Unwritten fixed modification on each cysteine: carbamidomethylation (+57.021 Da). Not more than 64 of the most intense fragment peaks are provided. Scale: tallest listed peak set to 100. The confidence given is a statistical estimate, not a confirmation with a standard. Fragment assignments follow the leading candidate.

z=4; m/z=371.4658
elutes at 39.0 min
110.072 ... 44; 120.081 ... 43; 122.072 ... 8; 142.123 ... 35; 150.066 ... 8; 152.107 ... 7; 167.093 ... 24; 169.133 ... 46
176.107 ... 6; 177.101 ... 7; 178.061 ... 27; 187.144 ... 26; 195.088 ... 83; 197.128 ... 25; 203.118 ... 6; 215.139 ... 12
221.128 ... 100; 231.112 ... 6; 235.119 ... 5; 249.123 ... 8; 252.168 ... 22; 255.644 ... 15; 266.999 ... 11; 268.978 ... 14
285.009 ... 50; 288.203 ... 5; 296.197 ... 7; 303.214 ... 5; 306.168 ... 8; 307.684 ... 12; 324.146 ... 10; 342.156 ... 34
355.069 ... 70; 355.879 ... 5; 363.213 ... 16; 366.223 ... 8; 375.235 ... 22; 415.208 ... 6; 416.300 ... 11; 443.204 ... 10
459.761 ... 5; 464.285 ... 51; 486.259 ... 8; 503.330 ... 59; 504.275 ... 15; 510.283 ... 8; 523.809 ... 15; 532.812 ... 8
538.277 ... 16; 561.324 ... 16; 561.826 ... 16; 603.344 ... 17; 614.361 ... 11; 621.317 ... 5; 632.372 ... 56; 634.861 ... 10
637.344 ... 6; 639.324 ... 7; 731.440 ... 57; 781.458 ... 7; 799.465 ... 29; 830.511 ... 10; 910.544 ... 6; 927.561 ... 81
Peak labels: 303.214 (y2 +RK), 416.300 (y3 +L), 503.330 (y4 +S), 252.168 (y4^2+), 632.372 (y5 +E), 731.440 (y6 +V), 366.223 (y6^2+), 830.511 (y7 +V), 927.561 (y8 +P), 464.285 (y8^2+), 532.812 (y9^2+ +H), 561.324 (y10^2+ +G), 634.861 (y11^2+ +F), 215.139 (b2 +IT), 614.361 (y5-18), 307.684 (y5-18^2+), 523.809 (y9-18^2+), 197.128 (b2-18), 538.277 (b5-18), 187.144 (a2), 167.093 (int. GH-28), 195.088 (int. GH), 221.128 (int. TF-28), 231.112 (int. TF-18), 235.119 (int. HP), 249.123 (int. TF), 296.197 (int. PVV), 342.156 (int. FGH), 443.204 (int. TFGH), 110.072 (imm(H)), 120.081 (imm(F)), 561.826 (y10^2+ iso1)
Match: ITFGHPVVESLRK (near certain)
Modified residues: none; Monoisotopic mass: 1481.8354 Da; Error: -0.9 ppm; Intensity explained: 64%; Backbone bonds with an ion: 10 of 12; Precursor neutral mass: 1481.834 Da

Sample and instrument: The material is from Homo sapiens. Tandem mass spectra were obtained by HCD.